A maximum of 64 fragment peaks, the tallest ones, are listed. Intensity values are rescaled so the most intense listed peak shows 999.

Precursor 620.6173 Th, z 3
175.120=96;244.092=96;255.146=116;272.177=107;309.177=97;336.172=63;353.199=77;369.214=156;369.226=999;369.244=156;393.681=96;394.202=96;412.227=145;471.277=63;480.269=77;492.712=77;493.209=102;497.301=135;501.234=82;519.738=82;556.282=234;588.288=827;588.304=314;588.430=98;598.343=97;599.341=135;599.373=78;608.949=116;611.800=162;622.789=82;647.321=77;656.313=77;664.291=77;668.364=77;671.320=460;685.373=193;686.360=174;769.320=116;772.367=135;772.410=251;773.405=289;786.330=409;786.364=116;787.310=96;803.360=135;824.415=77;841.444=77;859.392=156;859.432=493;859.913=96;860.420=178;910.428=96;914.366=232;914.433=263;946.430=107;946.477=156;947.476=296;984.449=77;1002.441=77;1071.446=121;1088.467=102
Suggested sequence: RAPSSGDDQSSSSTQPPR
Posterior probability: 0.90
Mods: none
Elemental formula: C72H118N26O32
Precursor error: -5.6 ppm
Share of listed intensity explained: 41%
Backbone bonds with an ion: 12 of 17
Species: Homo sapiens
Fragment annotation:
y1 +R: 175.12
y2 +P: 272.18
y3 +P: 369.23
y5 +TQ: 598.34
y6 +S: 685.37
y7 +S: 772.41
y8 +S: 859.43
y9 +S: 946.48
b4: 412.23
b6 +SG: 556.28
b7 +D: 671.32
b8 +D: 786.33
b8++: 393.68
b11 +QSS: 1088.47
y2-NH3: 255.15
b8-NH3: 769.32
b10-NH3++: 492.71
b11-NH3: 1071.45

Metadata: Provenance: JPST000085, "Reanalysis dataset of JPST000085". This sample is of Homo sapiens origin. Sample conditions: strain: 585A1 induced pluripotent stem cell line; material: cells. The protease used was trypsin. The peptides were measured on TripleTOF 5600.